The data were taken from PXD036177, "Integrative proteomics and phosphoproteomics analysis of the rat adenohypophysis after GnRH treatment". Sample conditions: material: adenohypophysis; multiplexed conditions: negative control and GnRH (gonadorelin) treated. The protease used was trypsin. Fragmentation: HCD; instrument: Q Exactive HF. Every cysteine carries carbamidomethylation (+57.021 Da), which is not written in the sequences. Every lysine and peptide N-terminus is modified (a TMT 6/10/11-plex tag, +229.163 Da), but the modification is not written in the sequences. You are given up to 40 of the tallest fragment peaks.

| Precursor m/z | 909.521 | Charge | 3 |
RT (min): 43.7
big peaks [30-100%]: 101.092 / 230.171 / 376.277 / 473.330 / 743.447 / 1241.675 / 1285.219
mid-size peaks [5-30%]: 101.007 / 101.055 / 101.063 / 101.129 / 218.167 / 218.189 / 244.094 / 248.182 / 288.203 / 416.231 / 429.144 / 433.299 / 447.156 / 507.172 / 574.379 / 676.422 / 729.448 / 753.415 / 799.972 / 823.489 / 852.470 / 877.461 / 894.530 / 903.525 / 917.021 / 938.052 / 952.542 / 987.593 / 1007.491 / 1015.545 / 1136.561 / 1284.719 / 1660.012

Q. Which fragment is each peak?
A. 376.277 y1 | 433.299 y2 | 676.422 y5 | 823.489 y6 | 894.530 y7 | 1241.675 y10 | 799.972 y11^2 | 938.052 y13^2 | 987.593 y14^2 | 416.231 b2 | 753.415 b5 | 852.470 b6 | 1015.545 b7 | 743.447 b9^2 | 917.021 b12^2 | 952.542 b13^2 | 903.525 precursor-18^3 | 230.171 tag ion

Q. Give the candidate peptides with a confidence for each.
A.
* GEHSIVYLKPSYAFGSVGK, very high, 99%

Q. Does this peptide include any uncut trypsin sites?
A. Count: 0.

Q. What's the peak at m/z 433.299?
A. The m/z 433.299 peak is y2, meaning the last 2 residues (GK), charge 1+.

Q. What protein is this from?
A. Peptidyl-prolyl cis-trans isomerase FKBP4 (Fkbp4, Q9QVC8), residues 214 to 232.

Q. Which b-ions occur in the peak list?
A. b2, b5, b6, b7, b9, b12 and b13.